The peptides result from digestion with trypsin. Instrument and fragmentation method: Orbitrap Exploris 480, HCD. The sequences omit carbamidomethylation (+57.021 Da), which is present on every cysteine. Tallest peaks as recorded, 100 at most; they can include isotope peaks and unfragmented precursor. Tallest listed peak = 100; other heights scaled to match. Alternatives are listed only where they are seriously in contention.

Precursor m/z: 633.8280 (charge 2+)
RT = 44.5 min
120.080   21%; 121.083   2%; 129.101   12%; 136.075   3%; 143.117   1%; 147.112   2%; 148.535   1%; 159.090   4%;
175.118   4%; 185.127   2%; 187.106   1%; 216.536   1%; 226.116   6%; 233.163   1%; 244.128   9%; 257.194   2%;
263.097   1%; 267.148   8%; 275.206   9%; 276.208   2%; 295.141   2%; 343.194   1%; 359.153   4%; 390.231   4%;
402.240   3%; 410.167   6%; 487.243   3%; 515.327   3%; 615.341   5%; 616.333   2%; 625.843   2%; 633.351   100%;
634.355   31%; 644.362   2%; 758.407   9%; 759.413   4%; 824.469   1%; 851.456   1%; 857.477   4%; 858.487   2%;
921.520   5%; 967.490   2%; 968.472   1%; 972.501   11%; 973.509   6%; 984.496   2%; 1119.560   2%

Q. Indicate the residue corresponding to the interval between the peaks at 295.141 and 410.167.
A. Taking the difference yields 115.026, in agreement with aspartate (D), residue mass 115.027.

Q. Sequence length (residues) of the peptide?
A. Residue count: 11.

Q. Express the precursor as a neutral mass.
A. The neutral mass is 1265.641 Da, from (m/z − 1.00728) × 2.

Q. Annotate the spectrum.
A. 120.080 imm(F), 972.501 y9, 758.407 y7, 267.148 a2, 410.167 b3, 973.509 y9 isotope, 857.477 y8, 175.118 y1, 759.413 y7 isotope, 402.240 y4, 515.327 y5, 644.362 y6, 295.141 b2, 858.487 y8 isotope, 1119.560 y10, 121.083 imm(F) isotope

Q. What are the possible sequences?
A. FFDVNELGGLR (confidence 0.99)

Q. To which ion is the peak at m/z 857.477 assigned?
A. At m/z 857.477: y8, corresponding to the last 8 residues (VNELGGLR), charge 1+.